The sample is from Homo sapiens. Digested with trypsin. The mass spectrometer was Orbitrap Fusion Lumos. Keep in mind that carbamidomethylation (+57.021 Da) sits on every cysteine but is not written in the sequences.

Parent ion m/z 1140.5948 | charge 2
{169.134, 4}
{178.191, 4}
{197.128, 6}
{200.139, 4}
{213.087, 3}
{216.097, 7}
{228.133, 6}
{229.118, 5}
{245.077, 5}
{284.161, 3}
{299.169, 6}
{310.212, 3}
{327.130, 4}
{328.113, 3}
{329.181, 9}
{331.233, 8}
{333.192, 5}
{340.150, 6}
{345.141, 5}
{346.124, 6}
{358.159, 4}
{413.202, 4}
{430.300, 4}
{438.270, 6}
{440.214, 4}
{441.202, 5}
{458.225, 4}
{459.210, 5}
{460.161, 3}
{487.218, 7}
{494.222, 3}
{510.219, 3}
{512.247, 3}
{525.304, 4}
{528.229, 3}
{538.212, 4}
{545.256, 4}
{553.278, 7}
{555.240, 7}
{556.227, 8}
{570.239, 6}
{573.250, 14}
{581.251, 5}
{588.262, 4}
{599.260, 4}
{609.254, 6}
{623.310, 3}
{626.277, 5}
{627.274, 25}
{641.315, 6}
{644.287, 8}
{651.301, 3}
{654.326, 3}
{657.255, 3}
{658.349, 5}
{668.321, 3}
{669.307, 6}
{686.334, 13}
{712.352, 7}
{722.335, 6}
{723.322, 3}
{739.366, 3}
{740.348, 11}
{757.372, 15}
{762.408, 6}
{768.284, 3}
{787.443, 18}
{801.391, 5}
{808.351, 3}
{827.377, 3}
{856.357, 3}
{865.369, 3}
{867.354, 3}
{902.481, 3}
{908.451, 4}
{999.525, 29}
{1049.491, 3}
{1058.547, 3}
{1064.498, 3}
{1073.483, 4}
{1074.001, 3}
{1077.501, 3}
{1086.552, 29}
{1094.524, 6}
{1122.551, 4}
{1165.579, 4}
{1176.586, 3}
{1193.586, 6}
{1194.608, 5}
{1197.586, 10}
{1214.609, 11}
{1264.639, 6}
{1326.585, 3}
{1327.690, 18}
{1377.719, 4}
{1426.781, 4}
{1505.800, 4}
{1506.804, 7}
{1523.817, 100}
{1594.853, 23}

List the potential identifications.
LDETNLAPVLQSPDGNWVALK, 99%

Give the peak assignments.
331.233 (y3) | 430.300 (y4) | 787.443 (y7) | 902.481 (y8) | 999.525 (y9) | 1086.552 (y10) | 1214.609 (y11) | 1327.690 (y12) | 1426.781 (y13) | 1523.817 (y14) | 762.408 (y14 2+) | 1594.853 (y15) | 229.118 (b2) | 358.159 (b3) | 459.210 (b4) | 573.250 (b5) | 686.334 (b6) | 757.372 (b7) | 1197.586 (y11-NH3) | 1505.800 (y14-H2O) | 1506.804 (y14-NH3) | 340.150 (b3-H2O) | 441.202 (b4-H2O) | 555.240 (b5-H2O) | 556.227 (b5-NH3) | 668.321 (b6-H2O) | 669.307 (b6-NH3) | 739.366 (b7-H2O) | 740.348 (b7-NH3) | 1264.639 (b12-NH3) | 545.256 (a5) | 169.134 (internal-PV-CO) | 197.128 (internal-PV) | 200.139 (internal-NL-CO) | 213.087 (internal-PD) | 216.097 (internal-TN) | 228.133 (internal-NL) | 245.077 (internal-DE) | 299.169 (internal-NLA) | 310.212 (internal-PVL) | 327.130 (internal-ETN-H2O) | 328.113 (internal-DET-H2O) | 329.181 (internal-TNL) | 345.141 (internal-ETN) | 346.124 (internal-DET) | 438.270 (internal-PVLQ) | 458.225 (internal-ETNL) | 525.304 (internal-PVLQS)

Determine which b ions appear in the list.
b2, b3, b4, b5, b6 and b7.

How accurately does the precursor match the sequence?
The mass error is -2.1 ppm, as the calculated m/z is 1140.5972.